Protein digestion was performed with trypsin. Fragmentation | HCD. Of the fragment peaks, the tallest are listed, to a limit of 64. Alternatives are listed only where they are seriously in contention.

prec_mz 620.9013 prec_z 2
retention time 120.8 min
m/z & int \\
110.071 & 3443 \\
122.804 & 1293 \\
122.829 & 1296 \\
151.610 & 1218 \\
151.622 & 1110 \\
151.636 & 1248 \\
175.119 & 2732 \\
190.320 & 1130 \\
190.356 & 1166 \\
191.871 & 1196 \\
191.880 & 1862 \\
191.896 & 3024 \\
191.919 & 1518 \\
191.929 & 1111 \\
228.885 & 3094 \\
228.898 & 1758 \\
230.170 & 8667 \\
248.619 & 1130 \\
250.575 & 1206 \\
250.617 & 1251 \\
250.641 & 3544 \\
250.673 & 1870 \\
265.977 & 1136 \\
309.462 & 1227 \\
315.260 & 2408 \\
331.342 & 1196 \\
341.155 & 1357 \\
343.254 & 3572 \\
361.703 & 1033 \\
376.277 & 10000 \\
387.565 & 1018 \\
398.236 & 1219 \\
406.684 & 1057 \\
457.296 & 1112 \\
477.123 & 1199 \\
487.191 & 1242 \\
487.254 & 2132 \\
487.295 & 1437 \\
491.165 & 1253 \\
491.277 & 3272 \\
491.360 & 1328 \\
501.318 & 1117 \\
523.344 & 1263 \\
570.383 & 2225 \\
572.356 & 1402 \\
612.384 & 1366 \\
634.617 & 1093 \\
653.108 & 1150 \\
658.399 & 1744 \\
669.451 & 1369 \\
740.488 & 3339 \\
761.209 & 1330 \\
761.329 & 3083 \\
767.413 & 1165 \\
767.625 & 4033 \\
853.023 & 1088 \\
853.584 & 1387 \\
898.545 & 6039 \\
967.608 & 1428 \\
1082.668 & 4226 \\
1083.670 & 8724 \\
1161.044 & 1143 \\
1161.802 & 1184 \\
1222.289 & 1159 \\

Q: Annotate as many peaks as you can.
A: 175.119 y(1), 501.318 y(5), 572.356 y(6), 898.545 y(9), 343.254 b(1), 457.296 b(2), 570.383 b(3), 669.451 b(4), 740.488 b(5), 853.584 b(6), 967.608 b(8), 315.260 a(1), 612.384 precursor-NH3²⁺, 230.170 cleaved tag

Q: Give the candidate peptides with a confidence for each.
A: (tmt)-INLVALGGVR (confidence 99%)